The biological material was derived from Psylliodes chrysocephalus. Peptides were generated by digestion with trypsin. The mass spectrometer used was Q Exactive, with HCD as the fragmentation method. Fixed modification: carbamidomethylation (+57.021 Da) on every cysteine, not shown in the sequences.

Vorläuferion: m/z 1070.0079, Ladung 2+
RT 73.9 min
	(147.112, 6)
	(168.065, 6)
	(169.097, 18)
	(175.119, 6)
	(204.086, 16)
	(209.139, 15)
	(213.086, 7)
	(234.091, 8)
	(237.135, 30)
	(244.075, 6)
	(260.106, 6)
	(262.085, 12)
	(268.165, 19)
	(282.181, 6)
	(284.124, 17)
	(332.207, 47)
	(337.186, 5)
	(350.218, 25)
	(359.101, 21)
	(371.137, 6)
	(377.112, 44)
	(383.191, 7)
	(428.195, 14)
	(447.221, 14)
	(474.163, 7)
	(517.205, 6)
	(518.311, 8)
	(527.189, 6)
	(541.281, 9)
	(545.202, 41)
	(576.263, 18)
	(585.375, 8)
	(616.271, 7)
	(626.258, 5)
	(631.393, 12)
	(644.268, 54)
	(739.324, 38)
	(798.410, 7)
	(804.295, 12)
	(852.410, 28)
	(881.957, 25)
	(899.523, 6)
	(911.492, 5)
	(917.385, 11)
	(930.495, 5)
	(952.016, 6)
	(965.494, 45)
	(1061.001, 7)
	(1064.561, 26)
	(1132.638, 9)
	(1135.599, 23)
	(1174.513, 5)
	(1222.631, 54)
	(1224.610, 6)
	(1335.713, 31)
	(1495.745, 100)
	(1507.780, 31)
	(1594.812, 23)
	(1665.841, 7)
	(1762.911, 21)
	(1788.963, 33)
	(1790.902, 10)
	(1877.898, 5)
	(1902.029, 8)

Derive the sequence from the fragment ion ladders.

At charge 2+, a precursor m/z of 1070.0079 gives a neutral mass of 2138.001 Da.

Beginning at water plus a proton (19.018), read the y ions from the C-terminus:
y1 147.112: +128.094 = K
y(n) 447.221: +300.109 = a gap consistent with H + Y, or N + W
y(n) 576.263: +129.042 = E
y(n) 739.324: +163.061 = Y
y(n) 852.410: +113.086 = L/I
y(n) 965.494: +113.084 = L/I
y(n) 1064.561: +99.067 = V
y(n) 1135.599: +71.038 = A
y(n) 1222.631: +87.032 = S
y(n) 1335.713: +113.082 = L/I
y(n) 1495.745: +160.032 = C(+57.02)
y(n) 1594.812: +99.067 = V
y(n) 1665.841: +71.029 = A
y(n) 1762.911: +97.070 = P
Whole peptide (MH+) minus the last y ion: 376.10 = an unread stretch

b ions read from the N-terminal end; the starting point is a proton (1.007):
b2 262.085: +261.078 = a gap consistent with C(+57.02) + T, or M(+15.99) + N
b3 377.112: +115.027 = D
b4 474.163: +97.051 = P
b5 545.202: +71.039 = A
b6 644.268: +99.066 = V
b7 804.295: +160.027 = C(+57.02)
b8 917.385: +113.090 = L/I
b(n) 1174.513: +257.128 = a gap consistent with A + W, or E + K

These singly charged ions give only part of the sequence: (261.078 Da)DPAVCLSAVLLYE(300.109 Da)K. Mass does not tell L from I, so L stands for either.

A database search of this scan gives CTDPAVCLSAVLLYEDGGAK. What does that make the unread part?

261.078 = C(+57.02)T (calculated 261.078)
300.109 = DGGA (calculated 300.107)
The peptide's calculated mass is 2138.002 Da.

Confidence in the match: firm
Fragment annotation:
| m/z | ion |
|---|---|
| 1495.745 | y14 |
| 1222.631 | y12 |
| 644.268 | b6 |
| 965.494 | y9 |
| 377.112 | b3 |
| 545.202 | b5 |
| 739.324 | y7 |
| 1335.713 | y13 |
| 852.410 | y8 |
| 1064.561 | y10 |
| 881.957 | y17++ |
| 1594.812 | y15 |
| 1135.599 | y11 |
| 359.101 | b3-H2O |
| 1762.911 | y17 |
| 268.165 | int PAV |
| 576.263 | y6 |
| 169.097 | int PA |
| 284.124 | int DPA |
| 447.221 | y5 |
| 428.195 | int PAVC |
| 262.085 | b2 |
| 804.295 | b7 |
| 917.385 | b8 |
| 541.281 | int PAVCL |
| 234.091 | a2 |
| 213.086 | int DP |
| 1665.841 | y16 |
| 1061.001 | p-H2O++ |
| 616.271 | a6 |
| 383.191 | int DPAV |
| 474.163 | b4 |
| 260.106 | int VC |
| 517.205 | a5 |
| 527.189 | b5-H2O |
| 244.075 | b2-H2O |
| 147.112 | y1 |
| 626.258 | b6-H2O |
| 1174.513 | b11 |